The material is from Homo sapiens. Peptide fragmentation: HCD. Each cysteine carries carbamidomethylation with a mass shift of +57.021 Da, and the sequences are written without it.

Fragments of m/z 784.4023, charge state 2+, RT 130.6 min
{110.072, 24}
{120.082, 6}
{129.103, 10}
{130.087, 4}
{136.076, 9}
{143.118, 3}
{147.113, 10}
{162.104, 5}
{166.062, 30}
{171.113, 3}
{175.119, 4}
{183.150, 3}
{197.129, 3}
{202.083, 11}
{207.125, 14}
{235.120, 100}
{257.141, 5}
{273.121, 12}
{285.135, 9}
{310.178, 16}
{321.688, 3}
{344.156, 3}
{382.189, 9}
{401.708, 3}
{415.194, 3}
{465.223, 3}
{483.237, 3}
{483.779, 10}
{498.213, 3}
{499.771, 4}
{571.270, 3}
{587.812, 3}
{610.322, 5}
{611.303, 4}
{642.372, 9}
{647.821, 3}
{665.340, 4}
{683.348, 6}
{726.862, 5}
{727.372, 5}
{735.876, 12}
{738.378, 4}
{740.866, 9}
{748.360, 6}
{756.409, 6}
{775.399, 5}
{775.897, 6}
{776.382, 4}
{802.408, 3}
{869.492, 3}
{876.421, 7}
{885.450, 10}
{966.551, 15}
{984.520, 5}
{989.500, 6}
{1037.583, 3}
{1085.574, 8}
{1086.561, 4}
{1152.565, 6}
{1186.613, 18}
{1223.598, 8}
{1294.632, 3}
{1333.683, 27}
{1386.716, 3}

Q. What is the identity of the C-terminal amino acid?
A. Residue: lysine (K).

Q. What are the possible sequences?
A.
1) PHFTTVFQNSVYK: near certain

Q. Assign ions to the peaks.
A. H immonium (110.072), F immonium (120.082), y1-H2O (129.103), y1-NH3 (130.087), Y immonium (136.076), y1 (147.113), a2 (207.125), b2 (235.120), int HF-CO (257.141), int HF (285.135), y2 (310.178), b3 (382.189), b4-H2O (465.223), b4 (483.237), y5 (610.322), b6-H2O (665.340), b6 (683.348), y12++ (735.876), y6 (738.378), parent-H2O++ (775.399), parent-H2O++ isotope (775.897), y7 (885.450), y8 (984.520), y9 (1085.574), y10 (1186.613), y11 (1333.683)
Likely co-fragmented peptide: SNAAAYLQHLCYR (2+), giving y1 (175.119), b2 (202.083), b3 (273.121), b4 (344.156), b5 (415.194), y3 (498.213), y4 (611.303), y5 (748.360), y6 (876.421), y7 (989.500), y8 (1152.565), y9 (1223.598)